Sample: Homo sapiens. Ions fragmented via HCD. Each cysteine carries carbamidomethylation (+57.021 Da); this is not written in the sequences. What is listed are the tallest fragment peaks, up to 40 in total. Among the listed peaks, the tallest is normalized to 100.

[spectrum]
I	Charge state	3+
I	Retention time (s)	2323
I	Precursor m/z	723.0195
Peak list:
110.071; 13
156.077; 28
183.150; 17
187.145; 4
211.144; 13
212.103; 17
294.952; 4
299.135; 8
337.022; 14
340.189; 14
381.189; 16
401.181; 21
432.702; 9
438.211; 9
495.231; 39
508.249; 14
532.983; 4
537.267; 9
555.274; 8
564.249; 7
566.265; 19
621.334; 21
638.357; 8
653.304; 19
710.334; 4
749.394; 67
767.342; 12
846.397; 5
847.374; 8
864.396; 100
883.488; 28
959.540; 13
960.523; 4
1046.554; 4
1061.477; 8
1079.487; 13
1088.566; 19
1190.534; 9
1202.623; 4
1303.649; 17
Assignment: GAELHLQPLEGGTPNSAGGPGAH
Confidence: 0.99
Mods: none; Molecular formula: C92H143N29O32; Calculated mass: 2166.0454 Da; Mass error: -4.0 ppm; Intensity explained: 83%; Backbone bonds with an ion: 14 of 22; Protein: A disintegrin and metalloproteinase with thrombospondin motifs 4 (ADAMTS4, O75173); Protein positions: 157-179; Observed mass: 2166.037 Da; Stretches of unproven order: G1-H5, P8-L9, P20-A22
Annotated peaks: y1 156.077, y4 381.189, y5 438.211, y6 495.231, y7 566.265, y8 653.304, y9 767.342, y10 864.396, y10++ 432.702, y13 1079.487, b5 508.249, b6 621.334, b7 749.394, b9 959.540, b10 1088.566, b12 1202.623, b13 1303.649, y10-H2O 846.397, y10-NH3 847.374, y13-H2O 1061.477, y14-H2O 1190.534, internal PL-CO 183.150, internal PL 211.144, internal PN 212.103, internal PNS 299.135, internal PLE 340.189, internal PLEGGT 555.274, imm. H 110.071